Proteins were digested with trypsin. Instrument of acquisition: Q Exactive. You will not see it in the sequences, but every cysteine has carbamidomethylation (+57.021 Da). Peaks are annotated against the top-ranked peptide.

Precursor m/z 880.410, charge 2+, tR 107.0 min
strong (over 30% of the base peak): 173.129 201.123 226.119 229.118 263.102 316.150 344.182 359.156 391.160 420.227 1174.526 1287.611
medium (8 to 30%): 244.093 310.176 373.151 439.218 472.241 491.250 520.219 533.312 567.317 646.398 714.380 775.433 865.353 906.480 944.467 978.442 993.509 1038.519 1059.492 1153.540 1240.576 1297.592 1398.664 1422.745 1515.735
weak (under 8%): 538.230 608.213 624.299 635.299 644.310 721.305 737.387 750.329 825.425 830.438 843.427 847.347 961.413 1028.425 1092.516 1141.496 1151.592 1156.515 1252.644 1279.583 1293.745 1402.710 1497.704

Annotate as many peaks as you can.
y3 +CIK 420.227, y4 +L 533.312, y5 +L 646.398, y6 +E 775.433, y7 +M 906.480, y8 +S 993.509, y9 +C 1153.540, y10 +S 1240.576, y11 +G 1297.592, y12 +T 1398.664, y13 +V 1497.704, b2 +FD 263.102, y11-H2O 1279.583, DVT internal 316.150

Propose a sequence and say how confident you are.
1. FDVTGSCSMELLCIK - 99%

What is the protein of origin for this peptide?
Apolipoprotein B-100 (LOC123723740, A0A1S3M8S7), residues 1345 to 1359 (other genes whose proteins hold it: 1).

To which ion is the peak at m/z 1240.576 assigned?
m/z 1240.576 represents y10, namely the last 10 residues (SCSMELLCIK), charge 1+.